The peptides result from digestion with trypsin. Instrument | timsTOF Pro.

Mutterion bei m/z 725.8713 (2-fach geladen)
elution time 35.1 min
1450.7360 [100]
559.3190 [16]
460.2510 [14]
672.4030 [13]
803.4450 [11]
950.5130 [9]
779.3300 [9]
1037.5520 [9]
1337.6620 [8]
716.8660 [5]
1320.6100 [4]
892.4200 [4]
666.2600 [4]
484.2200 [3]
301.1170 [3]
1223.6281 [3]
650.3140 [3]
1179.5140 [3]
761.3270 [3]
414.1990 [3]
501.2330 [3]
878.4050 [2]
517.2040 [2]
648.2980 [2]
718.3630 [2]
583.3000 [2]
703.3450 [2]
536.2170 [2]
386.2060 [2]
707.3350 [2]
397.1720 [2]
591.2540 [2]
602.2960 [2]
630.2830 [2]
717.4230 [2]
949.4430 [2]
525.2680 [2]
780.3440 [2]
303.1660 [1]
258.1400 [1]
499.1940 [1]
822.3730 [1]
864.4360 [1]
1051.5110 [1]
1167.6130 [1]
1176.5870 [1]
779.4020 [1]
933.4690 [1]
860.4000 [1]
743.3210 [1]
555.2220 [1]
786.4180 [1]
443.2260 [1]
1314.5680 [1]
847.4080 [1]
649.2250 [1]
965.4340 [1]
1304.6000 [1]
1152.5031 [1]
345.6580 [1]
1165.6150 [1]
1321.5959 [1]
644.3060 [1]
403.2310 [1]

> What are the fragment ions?
403.2310 (y3 +QQK), 460.2510 (y4 +G), 559.3190 (y5 +V), 672.4030 (y6 +I), 803.4450 (y7 +M), 950.5130 (y8 +F), 1037.5520 (y9 +S), 1165.6150 (y10 +Q), 583.3000 (y10 2+), 1337.6620 (y12 +N[+0.9840]G), 414.1990 (b4), 501.2330 (b5 +S), 648.2980 (b6 +F), 779.3300 (b7 +M), 892.4200 (b8 +I), 1176.5870 (b11 +VGQ), 386.2060 (y3-NH3), 443.2260 (y4-NH3), 786.4180 (y7-NH3), 933.4690 (y8-NH3), 1320.6100 (y12-NH3), 397.1720 (b4-NH3), 630.2830 (b6-H2O), 761.3270 (b7-H2O), 258.1400 (a3), 716.8660 (precursor-H2O 2+), 1450.7360 (precursor), 301.1170 (int N[+0.9840]GQ)

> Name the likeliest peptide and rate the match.
IN[+0.9840]GQSFMIVGQQK
Estimated confidence: 0.90

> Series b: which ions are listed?
b4, b5, b6, b7, b8 and b11.